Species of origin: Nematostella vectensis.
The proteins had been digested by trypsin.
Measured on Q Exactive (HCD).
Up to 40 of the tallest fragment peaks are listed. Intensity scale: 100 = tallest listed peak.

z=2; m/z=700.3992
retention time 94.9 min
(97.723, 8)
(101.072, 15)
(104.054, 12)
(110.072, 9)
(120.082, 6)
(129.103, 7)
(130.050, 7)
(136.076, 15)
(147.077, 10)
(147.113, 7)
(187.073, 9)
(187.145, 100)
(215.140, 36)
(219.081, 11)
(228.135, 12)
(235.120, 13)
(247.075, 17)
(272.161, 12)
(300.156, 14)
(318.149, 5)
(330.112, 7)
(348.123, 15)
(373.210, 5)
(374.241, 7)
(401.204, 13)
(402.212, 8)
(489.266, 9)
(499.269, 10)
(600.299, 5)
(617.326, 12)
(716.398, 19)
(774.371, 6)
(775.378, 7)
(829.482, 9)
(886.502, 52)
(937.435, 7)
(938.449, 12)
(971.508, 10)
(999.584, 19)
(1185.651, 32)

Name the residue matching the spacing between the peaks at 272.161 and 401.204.
Here the gap is 129.043, a match for glutamate (E) with its residue mass of 129.043.

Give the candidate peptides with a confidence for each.
TLGELGLVQDNIK
Confidence: secure, 99%

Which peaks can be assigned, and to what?
101.072: imm. Q; 129.103: y1-H2O; 147.113: y1; 187.073: int GE; 187.145: a2; 215.140: b2; 228.135: int VQ; 272.161: b3; 300.156: int LGE; 373.210: a4; 374.241: y3; 401.204: b4; 489.266: y4; 600.299: y5-NH3; 617.326: y5; 716.398: y6; 829.482: y7; 886.502: y8; 999.584: y9; 1185.651: y11

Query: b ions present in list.
b2, b3 and b4.

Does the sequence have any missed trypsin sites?
Missed cleavages: none.